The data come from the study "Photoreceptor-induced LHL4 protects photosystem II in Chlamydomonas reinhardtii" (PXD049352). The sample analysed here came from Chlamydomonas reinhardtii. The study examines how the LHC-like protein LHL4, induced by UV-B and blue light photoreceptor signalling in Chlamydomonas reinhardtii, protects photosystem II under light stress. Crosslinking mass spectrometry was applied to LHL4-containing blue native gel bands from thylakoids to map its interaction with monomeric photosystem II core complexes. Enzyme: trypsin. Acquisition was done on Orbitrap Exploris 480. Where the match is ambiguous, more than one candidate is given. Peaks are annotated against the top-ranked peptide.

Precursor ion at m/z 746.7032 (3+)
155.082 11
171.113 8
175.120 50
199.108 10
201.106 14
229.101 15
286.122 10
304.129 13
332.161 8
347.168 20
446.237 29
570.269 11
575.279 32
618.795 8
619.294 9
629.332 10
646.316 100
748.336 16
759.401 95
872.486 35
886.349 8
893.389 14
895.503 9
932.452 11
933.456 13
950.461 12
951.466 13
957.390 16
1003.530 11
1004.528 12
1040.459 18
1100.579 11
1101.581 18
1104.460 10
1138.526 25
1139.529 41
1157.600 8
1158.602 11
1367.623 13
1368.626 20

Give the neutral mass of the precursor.
The neutral mass is 2237.088 Da, from (m/z − 1.00728) × 3.

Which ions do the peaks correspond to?
155.082  GP internal
171.113  PT-CO internal
175.120  y1
199.108  PT internal
201.106  PM-CO internal
229.101  PM internal
286.122  MGP internal
332.161  PAY internal
347.168  y3
446.237  y4
575.279  y5
629.332  b6
646.316  y6
759.401  y7
872.486  y8
932.452  b9-H2O
950.461  b9
951.466  b9 isotope
1003.530  y9
1004.528  y9 isotope
1100.579  y10
1138.526  b11
1157.600  y11
1158.602  y11 isotope

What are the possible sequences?
VPTPAYYGTMGPMIIAEVGDR - 0.99

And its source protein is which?
Ferroxidase-like protein (FOX1, Q8LL91), residues 867 to 887.

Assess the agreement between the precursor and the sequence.
Calculated m/z 746.7026 implies an error of +0.8 ppm.